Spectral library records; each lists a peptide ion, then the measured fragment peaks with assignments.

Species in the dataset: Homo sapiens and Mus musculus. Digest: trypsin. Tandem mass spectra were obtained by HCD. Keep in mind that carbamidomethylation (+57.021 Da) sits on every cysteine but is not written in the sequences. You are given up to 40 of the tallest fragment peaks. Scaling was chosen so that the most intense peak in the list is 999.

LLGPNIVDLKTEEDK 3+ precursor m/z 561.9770
110.072 503
120.081 329
129.102 616 y1-H2O+
130.086 184 y1-NH3+
136.076 445
143.118 999
147.113 363 y1+
171.113 617
185.165 194
199.180 722 a2+
217.137 369
223.155 255
227.175 168 b2+
233.165 299
235.144 313
244.165 585
245.132 199
251.150 203
262.139 240 y2+
269.124 199
284.196 162 b3+
308.106 166
310.176 185
354.213 225
371.714 297
420.208 326
499.262 240
533.293 231
546.303 381
621.269 172 y5+
649.329 351
659.385 177
693.322 573
721.892 170
784.395 166
840.391 822
953.474 469
977.478 212 y8+
1027.553 173
1076.548 254 y9+
How sure: firm

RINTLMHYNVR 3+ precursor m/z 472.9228
101.071 66
102.055 53
104.053 186 imm(M)
110.072 999 imm(H)
112.087 64 imm(R-NH3)
120.081 65
129.066 39
129.102 208
130.086 78
136.076 264 imm(Y)
143.118 46
147.112 90
158.092 45 y1-NH3+
169.097 42
171.113 37
175.119 244 y1+
183.113 45
185.165 37
199.181 55
201.123 46
235.145 65
239.150 66
269.107 45 MH internal
273.134 37
278.113 45 YN internal
344.677 56 y5++
371.202 46 y3-NH3+
384.234 66 b3+
388.229 116 y3+
457.291 72 a4+
467.270 49 b4-H2O+
485.283 271 b4+
486.293 52
551.294 450 y4+
570.376 98
598.367 179 b5+
688.351 211 y5+
701.411 148 a6+
729.405 241 b6+
819.390 107 y6+
How sure: firm